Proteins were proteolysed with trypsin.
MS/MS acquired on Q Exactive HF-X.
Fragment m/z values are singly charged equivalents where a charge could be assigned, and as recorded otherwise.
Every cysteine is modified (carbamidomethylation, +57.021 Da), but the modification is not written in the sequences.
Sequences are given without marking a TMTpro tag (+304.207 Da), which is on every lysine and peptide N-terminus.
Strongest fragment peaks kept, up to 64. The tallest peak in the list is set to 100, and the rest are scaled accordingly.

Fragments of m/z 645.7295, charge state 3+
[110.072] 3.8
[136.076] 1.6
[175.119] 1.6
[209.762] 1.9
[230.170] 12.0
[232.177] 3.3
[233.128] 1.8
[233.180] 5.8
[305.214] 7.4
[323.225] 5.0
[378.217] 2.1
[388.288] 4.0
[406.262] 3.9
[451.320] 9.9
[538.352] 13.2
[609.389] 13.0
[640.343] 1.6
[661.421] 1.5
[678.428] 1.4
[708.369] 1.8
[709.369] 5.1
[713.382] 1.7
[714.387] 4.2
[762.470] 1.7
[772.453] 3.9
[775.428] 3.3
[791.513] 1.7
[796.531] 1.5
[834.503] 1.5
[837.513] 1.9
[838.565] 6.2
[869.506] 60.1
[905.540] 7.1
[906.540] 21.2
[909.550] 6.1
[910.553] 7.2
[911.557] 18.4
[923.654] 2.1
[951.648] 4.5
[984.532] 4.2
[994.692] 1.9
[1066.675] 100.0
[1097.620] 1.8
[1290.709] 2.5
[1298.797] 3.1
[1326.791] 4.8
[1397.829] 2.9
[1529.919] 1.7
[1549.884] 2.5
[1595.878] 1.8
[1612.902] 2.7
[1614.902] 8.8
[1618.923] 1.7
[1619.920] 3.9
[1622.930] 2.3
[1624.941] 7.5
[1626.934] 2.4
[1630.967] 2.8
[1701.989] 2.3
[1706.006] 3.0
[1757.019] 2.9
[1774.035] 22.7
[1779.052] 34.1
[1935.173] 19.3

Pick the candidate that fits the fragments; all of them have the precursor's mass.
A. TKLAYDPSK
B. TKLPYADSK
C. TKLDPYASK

C - TKLDPYASK. Series b and y, matched ions: 9 for A, 9 for B and 14 for C.

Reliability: 99%
Fragment assignments: immonium Y (136.076), tag ion (305.214), y(4)-NH3++ (378.217), b(1)+ (406.262), y(1)+ (451.320), y(2)+ (538.352), y(3)+ (609.389), int. KLD (661.421), y(4)+ (772.453), b(2)+ (838.565), y(5)+ (869.506), a(3)+ (923.654), b(3)+ (951.648), y(6)+ (984.532), b(4)+ (1066.675), y(7)+ (1097.620), a(6)+ (1298.797), b(6)+ (1326.791), b(7)+ (1397.829), y(8)+ (1529.919), precursor+ (1935.173)